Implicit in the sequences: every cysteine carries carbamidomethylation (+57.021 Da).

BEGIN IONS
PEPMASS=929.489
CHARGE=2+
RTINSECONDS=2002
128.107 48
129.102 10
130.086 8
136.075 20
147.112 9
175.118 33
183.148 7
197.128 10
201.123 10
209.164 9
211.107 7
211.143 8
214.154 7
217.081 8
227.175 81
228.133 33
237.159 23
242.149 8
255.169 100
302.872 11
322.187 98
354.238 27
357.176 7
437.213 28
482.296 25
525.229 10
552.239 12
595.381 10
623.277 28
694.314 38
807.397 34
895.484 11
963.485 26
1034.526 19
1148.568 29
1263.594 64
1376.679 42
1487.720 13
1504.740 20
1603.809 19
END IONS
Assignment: (fo)-IVLQIDNARLAADDFR (probable)
Modified residues: formylation on the N-terminus
Formula: C81H132N24O26
Theoretical neutral mass: 1856.9745 Da
Matched intensity: 55%
Peak annotations: y1 = 175.118; internal-LQ-CO = 214.154; internal-LQ = 242.149; y2 = 322.187; b3 = 354.238; internal-QID = 357.176; y3 = 437.213; b4 = 482.296; y4 = 552.239; b5 = 595.381; y5 = 623.277; y6 = 694.314; y7 = 807.397; b8 = 895.484; y9 = 1034.526; y10 = 1148.568; y11 = 1263.594; y12 = 1376.679; y13-NH3 = 1487.720; y13 = 1504.740

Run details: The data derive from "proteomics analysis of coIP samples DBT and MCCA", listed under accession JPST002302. The sample was obtained from Mus musculus. Sample conditions: genotype: wild type; treatment: anti-MCCA antibody pull-down. Digestion protease: trypsin. Spectra from Q Exactive, fragmentation method HCD.